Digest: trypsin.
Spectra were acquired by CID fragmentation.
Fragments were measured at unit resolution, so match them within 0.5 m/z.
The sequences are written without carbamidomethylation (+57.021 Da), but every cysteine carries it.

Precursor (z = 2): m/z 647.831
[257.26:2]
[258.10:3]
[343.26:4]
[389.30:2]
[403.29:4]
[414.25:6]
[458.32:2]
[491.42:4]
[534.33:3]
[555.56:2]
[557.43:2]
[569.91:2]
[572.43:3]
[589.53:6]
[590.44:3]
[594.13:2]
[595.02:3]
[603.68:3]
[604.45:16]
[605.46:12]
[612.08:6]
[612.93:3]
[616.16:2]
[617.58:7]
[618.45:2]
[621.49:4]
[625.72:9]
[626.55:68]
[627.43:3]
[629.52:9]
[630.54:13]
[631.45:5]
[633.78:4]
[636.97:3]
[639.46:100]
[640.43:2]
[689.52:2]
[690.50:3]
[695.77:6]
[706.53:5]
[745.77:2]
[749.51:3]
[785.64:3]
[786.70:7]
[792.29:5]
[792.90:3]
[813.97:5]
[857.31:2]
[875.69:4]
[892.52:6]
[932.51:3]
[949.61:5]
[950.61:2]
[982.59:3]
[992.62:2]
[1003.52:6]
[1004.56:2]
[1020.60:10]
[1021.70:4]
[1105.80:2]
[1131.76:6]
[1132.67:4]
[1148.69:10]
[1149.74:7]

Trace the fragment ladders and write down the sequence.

For the precursor at m/z 647.831 in charge state 2+, the neutral mass is 1293.647 Da.

y series (read from the C-terminus; start 19.018, water plus a proton):
y(n) 403.29: +384.27 = a gap that this step does not resolve
y(n) 589.53: +186.24 = W
y(n) 690.50: +100.97 = T
y(n) 982.59: +292.09 = a gap, perhaps E + Y
Taking the last y ion from MH+ leaves 312.06 = perhaps R + R

Series: b; read from: N-terminus; start: a proton (1.007):
b(n) 605.46: +604.45 = a gap that this step does not resolve
b(n) 706.53: +101.07 = T
b(n) 892.52: +185.99 = W
b(n) 949.61: +57.09 = G
b(n) 1020.60: +70.99 = A
b(n) 1148.69: +128.09 = K/Q
Subtracting water and the last b ion from MH+: 127.95 = K/Q

These singly charged ions give only part of the sequence: [312.06][292.09]TWGA(K/Q)(K/Q).

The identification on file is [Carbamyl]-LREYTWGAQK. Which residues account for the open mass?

The gap of 312.06 is [Carbamyl]-LR, calculated 312.191.
The gap of 292.09 is EY, calculated 292.106.
Whole peptide: calculated 1293.647 Da, measured 1293.647.

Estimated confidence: 85%
Labelled peaks: 257.26 [y2-H2O] | 403.29 [y4] | 569.91 [y9++] | 572.43 [y5-NH3] | 589.53 [y5] | 605.46 [b4] | 689.52 [b5-NH3] | 690.50 [y6] | 706.53 [b5] | 892.52 [b6] | 932.51 [b7-NH3] | 949.61 [b7] | 950.61 [b7 isotope] | 982.59 [y8] | 992.62 [a8] | 1003.52 [b8-NH3] | 1004.56 [b8-NH3 isotope] | 1020.60 [b8] | 1021.70 [b8 isotope] | 1148.69 [b9] | 1149.74 [b9 isotope]